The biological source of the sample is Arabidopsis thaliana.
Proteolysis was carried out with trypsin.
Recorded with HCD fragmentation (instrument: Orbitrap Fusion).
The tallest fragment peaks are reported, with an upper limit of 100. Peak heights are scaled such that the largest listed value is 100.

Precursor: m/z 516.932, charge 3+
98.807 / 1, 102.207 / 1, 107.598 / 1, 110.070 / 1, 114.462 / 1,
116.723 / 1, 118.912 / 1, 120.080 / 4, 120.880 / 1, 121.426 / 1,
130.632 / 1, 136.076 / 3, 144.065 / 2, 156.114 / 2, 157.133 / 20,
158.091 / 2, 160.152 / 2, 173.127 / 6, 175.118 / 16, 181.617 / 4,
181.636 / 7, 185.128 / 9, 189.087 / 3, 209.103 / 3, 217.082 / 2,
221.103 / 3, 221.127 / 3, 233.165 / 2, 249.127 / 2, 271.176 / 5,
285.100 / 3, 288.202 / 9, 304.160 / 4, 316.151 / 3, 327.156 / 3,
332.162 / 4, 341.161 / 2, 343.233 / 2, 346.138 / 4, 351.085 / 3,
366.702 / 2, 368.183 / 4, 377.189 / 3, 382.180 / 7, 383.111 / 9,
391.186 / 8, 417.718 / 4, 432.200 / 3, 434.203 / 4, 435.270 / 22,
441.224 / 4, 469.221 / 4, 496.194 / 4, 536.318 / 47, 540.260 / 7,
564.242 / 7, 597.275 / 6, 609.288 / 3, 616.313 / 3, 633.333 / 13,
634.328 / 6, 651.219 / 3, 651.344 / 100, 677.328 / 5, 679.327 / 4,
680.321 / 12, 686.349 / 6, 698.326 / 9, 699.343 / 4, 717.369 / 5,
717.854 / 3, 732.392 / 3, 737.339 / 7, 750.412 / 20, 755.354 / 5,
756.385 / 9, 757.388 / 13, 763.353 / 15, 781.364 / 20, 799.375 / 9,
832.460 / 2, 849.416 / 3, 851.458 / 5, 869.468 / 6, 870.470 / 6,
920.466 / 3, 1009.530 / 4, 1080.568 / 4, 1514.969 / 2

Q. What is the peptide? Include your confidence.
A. AIM[Oxidation]HAGTTVDTFLR 0.99

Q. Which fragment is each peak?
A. 110.070 immonium H, 120.080 immonium F, 157.133 a2, 158.091 y1-17, 175.118 y1, 185.128 b2, 189.087 internal-DT-28, 209.103 internal-HA, 217.082 internal-DT, 271.176 y2-17, 285.100 internal-M[Oxidation]H, 288.202 y2, 316.151 internal-TVD, 332.162 b3, 366.702 y6-18^2, 391.186 b8-18^2, 417.718 y7-17^2, 435.270 y3, 441.224 a4, 469.221 b4, 536.318 y4, 540.260 b5, 597.275 b6, 633.333 y5-18, 634.328 b7-64, 651.344 y5, 680.321 b7-18, 698.326 b7, 750.412 y6, 781.364 b8-18, 799.375 b8, 851.458 y7, 1009.530 y9, 1080.568 y10

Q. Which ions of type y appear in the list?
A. y1, y2, y3, y4, y5, y6, y7, y9 and y10.

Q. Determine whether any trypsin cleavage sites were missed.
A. There are none.

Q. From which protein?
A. 26S proteasome non-ATPase regulatory subunit 1 homolog A (RPN2A, O48844), residues 383 to 396 (not unique: other genes encoding it, 5).

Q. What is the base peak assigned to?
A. What appears at m/z 651.344 is y5, namely the last 5 residues (DTFLR), charge 1+.